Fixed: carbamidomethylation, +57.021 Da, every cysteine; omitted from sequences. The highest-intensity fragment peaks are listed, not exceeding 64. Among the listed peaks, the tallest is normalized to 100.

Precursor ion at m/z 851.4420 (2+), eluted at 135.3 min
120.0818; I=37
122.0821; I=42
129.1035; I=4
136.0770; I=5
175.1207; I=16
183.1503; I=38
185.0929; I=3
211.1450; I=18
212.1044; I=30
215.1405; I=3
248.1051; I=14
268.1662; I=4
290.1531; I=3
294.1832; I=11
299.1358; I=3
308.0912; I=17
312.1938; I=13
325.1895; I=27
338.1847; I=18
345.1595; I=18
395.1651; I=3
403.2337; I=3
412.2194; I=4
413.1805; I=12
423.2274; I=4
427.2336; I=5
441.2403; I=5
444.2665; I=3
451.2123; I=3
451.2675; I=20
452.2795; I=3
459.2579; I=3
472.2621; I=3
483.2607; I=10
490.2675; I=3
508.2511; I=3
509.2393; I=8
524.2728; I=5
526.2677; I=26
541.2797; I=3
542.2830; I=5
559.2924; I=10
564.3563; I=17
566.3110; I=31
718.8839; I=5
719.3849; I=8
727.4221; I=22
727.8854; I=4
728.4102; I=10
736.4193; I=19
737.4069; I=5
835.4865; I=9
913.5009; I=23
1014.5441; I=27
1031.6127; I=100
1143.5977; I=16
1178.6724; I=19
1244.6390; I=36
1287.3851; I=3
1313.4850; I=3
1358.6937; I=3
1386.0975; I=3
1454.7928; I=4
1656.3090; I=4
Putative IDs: {"[Carbamyl]-GFPLTETWYILYR": "85%"}
Modified residues: carbamylation on the N-terminus
Intensity explained: 40%
Bond coverage: 11 of 12
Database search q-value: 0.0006
Source protein: Salivary lipocalin (IscW_ISCW003336, B7PAK0)
Taxon: Ixodes scapularis
Neutral mass: 1700.869 Da
Interpreted peaks:
  120.08 immonium F
  136.08 immonium Y
  175.12 y1
  248.11 b2
  294.18 int(PLT-H2O)
  312.19 int(PLT)
  338.18 y2
  345.16 b3
  441.24 int(PLTE)
  451.27 y3
  541.28 b5-H2O
  542.28 int(PLTET)
  559.29 b5
  564.36 y4
  718.88 y11-H2O^2+
  719.38 y11-NH3^2+
  727.42 y5
  727.89 y11^2+
  913.50 y6
  1014.54 y7
  1143.60 y8
  1244.64 y9
  1454.79 y11

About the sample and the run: Species listed for the study: Ixodes scapularis and Oryctolagus cuniculus. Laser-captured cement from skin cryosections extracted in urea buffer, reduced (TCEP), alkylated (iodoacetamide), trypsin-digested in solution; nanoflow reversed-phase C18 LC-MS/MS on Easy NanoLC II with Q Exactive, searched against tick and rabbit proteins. Sample conditions: extract: urea protein extract, trypsin digest. For digestion, trypsin was used. Tandem mass spectra were obtained on Q Exactive HF.